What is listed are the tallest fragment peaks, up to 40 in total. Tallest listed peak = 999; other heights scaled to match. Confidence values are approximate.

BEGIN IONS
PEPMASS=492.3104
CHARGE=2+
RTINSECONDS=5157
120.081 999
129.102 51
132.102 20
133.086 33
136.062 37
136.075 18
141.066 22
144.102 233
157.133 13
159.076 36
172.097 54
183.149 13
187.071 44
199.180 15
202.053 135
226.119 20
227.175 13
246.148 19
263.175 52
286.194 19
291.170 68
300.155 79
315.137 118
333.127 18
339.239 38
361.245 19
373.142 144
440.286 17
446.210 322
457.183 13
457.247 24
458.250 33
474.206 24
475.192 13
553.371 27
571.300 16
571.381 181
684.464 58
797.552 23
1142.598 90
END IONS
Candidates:
- GEILPLKTL (0.99)
PTMs: none | Monoisotopic mass: 982.6063 Da | Error: -0.0 ppm | Bonds covered: 5 of 8 | Observed mass: 982.606 Da
Peaks accounted for:
y1	132.102
a2	159.076
b2	187.071
y5^2+	286.194
b3	300.155
y3	361.245
y5-H2O	553.371
y5	571.381
y6	684.464
y7	797.552

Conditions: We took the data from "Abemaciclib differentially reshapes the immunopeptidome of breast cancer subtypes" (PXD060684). The sample was prepared from Homo sapiens. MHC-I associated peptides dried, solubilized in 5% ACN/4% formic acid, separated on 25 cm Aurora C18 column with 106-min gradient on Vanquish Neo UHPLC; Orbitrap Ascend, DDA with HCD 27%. Experimental condition: strain: CAMA-1; material: cell line; health: breast adenocarcinoma (HR+); treatment: abemaciclib. No protease was added before measurement. Tandem mass spectra were obtained on LTQ FT.